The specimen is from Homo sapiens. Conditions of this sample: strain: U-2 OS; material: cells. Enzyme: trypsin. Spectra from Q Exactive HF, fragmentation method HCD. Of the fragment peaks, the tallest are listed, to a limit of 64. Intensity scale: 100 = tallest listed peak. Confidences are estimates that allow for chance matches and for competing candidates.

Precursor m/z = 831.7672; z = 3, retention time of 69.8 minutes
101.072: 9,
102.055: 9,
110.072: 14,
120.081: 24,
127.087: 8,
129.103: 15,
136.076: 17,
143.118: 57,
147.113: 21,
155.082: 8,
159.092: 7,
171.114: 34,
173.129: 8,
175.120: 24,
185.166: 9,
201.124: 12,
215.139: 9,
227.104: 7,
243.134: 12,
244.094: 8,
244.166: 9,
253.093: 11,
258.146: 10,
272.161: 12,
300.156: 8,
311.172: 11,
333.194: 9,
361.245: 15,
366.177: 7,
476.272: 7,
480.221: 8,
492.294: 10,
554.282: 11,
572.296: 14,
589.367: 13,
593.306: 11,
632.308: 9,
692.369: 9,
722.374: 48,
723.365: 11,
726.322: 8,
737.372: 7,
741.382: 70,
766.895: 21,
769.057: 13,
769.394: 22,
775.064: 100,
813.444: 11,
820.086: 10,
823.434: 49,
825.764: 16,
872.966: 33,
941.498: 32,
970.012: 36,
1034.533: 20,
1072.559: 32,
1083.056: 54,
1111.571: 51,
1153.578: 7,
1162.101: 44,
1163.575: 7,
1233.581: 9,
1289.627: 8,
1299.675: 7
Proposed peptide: GITGPEGHVLSRPEELEAEAVFR
Assignment confidence: confident
Modified residues: none | Molecular formula: C109H173N31O36 | Backbone bonds with an ion: 15 of 22 | Protein match: Dihydropyrimidinase-related protein 3 (DPYSL3, Q14195) | Residues: 216-238 | Measured neutral mass: 2492.280 Da | Order taken from the database: G1-I2, P13-E17, A20-F22
Fragment ions:
101.072: 9 "unassigned",
102.055: 9 "immonium E",
110.072: 14 "immonium H",
120.081: 24 "immonium F",
127.087: 8 "int. GP-CO",
129.103: 15 "unassigned",
136.076: 17 "unassigned",
143.118: 57 "a2",
147.113: 21 "unassigned",
155.082: 8 "int. GP",
159.092: 7 "unassigned",
171.114: 34 "b2",
173.129: 8 "int. LS-CO",
175.120: 24 "y1",
185.166: 9 "unassigned",
201.124: 12 "int. LS",
215.139: 9 "int. IT",
227.104: 7 "int. PE",
243.134: 12 "int. EL",
244.094: 8 "unassigned",
244.166: 9 "a3",
253.093: 11 "unassigned",
258.146: 10 "unassigned",
272.161: 12 "b3",
300.156: 8 "int. EAV",
311.172: 11 "y5++",
333.194: 9 "unassigned",
361.245: 15 "unassigned",
366.177: 7 "b8-H2O++",
476.272: 7 "unassigned",
480.221: 8 "unassigned",
492.294: 10 "y4",
554.282: 11 "unassigned",
572.296: 14 "unassigned",
589.367: 13 "unassigned",
593.306: 11 "unassigned",
632.308: 9 "unassigned",
692.369: 9 "y6",
722.374: 48 "unassigned",
723.365: 11 "y12++",
726.322: 8 "unassigned",
737.372: 7 "unassigned",
741.382: 70 "y20+++",
766.895: 21 "y13++",
769.057: 13 "unassigned",
769.394: 22 "unassigned",
775.064: 100 "y21+++",
813.444: 11 "unassigned",
820.086: 10 "unassigned",
823.434: 49 "y14++",
825.764: 16 "precursor-H2O+++",
872.966: 33 "y15++",
941.498: 32 "y16++",
970.012: 36 "y17++",
1034.533: 20 "y18++",
1072.559: 32 "unassigned",
1083.056: 54 "y19++",
1111.571: 51 "y20++",
1153.578: 7 "y21-NH3++",
1162.101: 44 "y21++",
1163.575: 7 "unassigned",
1233.581: 9 "unassigned",
1289.627: 8 "y11",
1299.675: 7 "unassigned"